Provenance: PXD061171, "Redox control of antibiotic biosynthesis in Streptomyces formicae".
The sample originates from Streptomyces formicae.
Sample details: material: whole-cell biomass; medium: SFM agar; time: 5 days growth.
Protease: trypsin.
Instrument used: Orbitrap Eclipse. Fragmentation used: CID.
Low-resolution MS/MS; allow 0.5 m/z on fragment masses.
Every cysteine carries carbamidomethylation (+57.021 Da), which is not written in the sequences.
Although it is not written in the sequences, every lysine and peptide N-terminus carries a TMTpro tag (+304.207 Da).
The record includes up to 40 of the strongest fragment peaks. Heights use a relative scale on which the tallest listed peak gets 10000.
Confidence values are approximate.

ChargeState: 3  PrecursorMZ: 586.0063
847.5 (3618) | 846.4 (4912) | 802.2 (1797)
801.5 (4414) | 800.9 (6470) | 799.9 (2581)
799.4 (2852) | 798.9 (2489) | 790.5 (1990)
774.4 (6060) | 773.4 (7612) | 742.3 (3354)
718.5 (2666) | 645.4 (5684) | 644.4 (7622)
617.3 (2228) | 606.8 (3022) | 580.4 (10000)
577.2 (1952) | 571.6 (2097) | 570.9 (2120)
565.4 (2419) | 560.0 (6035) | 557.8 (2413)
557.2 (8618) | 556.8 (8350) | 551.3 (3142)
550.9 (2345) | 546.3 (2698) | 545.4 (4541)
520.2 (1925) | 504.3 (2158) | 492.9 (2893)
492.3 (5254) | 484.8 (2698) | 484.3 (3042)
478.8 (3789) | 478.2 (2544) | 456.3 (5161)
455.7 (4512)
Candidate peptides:
* QALTAGHEVTAVVR: 99%
Mods: only the fixed ones | Molecular formula: C70[13C]7H131N21[15N]2O23 | Calculated mass: 1754.9964 Da | Precursor mass error: +0.4 ppm | Bonds covered: 9 of 13 | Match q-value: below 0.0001 | From protein: Flavin reductase (KY5_4774c, A0A291QDU5) | Species: Streptomyces formicae | Measured neutral mass: 1754.997 Da
Explained peaks:
* 545.4 = y5
* 644.4 = y6
* 773.4 = y7
* 455.7 = y8^2
* 484.3 = y9^2
* 520.2 = y10^2
* 504.3 = b2
* 617.3 = b3
* 718.5 = b4
* 846.4 = b6
* 492.3 = b7^2
* 557.2 = b8^2
* 606.8 = b9^2
* 742.3 = b12^2
* 580.4 = precursor-18^3